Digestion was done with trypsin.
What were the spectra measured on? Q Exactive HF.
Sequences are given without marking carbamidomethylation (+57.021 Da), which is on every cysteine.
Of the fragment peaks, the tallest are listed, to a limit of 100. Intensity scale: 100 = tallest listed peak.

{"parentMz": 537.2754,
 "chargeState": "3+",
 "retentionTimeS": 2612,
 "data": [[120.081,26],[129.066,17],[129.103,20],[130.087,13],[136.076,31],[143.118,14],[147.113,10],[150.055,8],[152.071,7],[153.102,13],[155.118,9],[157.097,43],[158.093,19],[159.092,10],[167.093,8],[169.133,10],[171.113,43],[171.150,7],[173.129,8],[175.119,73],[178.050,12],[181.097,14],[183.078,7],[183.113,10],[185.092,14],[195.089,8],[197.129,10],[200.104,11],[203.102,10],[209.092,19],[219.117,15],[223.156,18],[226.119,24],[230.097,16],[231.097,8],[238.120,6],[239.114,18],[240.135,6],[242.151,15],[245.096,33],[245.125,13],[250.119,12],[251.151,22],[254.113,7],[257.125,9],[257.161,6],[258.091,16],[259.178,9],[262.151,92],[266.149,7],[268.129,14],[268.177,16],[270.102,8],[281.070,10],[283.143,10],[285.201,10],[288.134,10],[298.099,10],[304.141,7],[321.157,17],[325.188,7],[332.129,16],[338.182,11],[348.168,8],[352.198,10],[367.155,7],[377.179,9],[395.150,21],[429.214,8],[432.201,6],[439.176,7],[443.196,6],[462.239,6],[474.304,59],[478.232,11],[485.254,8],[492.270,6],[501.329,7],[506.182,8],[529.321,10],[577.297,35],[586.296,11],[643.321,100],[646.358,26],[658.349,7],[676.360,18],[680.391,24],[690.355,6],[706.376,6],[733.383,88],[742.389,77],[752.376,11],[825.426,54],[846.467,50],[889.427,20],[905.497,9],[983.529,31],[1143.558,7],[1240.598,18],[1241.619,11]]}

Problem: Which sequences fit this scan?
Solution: LGAQPCHLSGDSLVR
Est. probability: 0.99

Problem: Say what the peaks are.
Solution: 175.119 (y1 +R), 474.304 (y4 +SLV), 646.358 (y6 +GD), 733.383 (y7 +S), 846.467 (y8 +L), 983.529 (y9 +H), 492.270 (y9^2), 1143.558 (y10 +C), 1240.598 (y11 +P), 171.113 (b2 +LG), 242.151 (b3 +A), 158.093 (y1-NH3), 257.161 (y2-NH3), 153.102 (b2-H2O), 352.198 (b4-H2O), 143.118 (a2), 257.125 (int(GAQ)), 395.150 (int(PCH))
Likely also present: SPM(+15.99)VGTFYR (2+), giving 185.092 (b2), 332.129 (b3), 338.182 (y2), 485.254 (y3), 586.296 (y4), 643.321 (y5), 742.389 (y6), 889.427 (y7)